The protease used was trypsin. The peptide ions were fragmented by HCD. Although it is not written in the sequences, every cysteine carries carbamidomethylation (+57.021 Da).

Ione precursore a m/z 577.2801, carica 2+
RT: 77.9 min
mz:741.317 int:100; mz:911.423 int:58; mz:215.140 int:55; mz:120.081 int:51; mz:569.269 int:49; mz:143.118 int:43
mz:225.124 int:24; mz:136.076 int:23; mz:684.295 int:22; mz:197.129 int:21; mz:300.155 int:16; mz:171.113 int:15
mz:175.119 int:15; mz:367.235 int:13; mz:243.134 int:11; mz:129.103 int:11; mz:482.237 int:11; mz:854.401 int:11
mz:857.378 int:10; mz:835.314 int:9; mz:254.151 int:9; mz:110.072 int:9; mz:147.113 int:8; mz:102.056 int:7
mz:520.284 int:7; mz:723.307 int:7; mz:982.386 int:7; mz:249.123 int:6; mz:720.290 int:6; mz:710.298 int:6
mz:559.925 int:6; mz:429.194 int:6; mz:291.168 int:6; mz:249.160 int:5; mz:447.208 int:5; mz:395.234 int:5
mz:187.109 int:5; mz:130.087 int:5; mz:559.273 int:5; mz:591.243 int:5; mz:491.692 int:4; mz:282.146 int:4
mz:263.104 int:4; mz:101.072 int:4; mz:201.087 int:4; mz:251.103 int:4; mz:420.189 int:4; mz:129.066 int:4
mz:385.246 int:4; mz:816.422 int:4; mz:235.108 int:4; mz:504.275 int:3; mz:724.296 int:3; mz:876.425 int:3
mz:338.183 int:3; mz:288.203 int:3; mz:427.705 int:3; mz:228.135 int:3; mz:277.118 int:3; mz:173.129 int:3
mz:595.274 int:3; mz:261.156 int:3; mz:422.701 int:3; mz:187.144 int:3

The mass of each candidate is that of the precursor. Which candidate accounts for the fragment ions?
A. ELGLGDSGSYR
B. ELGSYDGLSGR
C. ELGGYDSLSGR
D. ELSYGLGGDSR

Candidate A. Ion matches (b and y): 11 for A, 6 for B, 6 for C and 3 for D.

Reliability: 99%
Assigned peaks:
| m/z | ion |
|---|---|
| 175.119 | y1 |
| 338.183 | y2 |
| 482.237 | y4 |
| 569.269 | y5 |
| 684.295 | y6 |
| 741.317 | y7 |
| 854.401 | y8 |
| 427.705 | y8^2 |
| 911.423 | y9 |
| 243.134 | b2 |
| 300.155 | b3 |
| 723.307 | y7-18 |
| 724.296 | y7-17 |
| 447.208 | y9-18^2 |
| 225.124 | b2-18 |
| 282.146 | b3-18 |
| 102.056 | a1 |
| 215.140 | a2 |
| 143.118 | internal LG-28 |
| 171.113 | internal LG |
| 228.135 | internal GLG |
| 251.103 | internal SY |
| 136.076 | Imm-Y |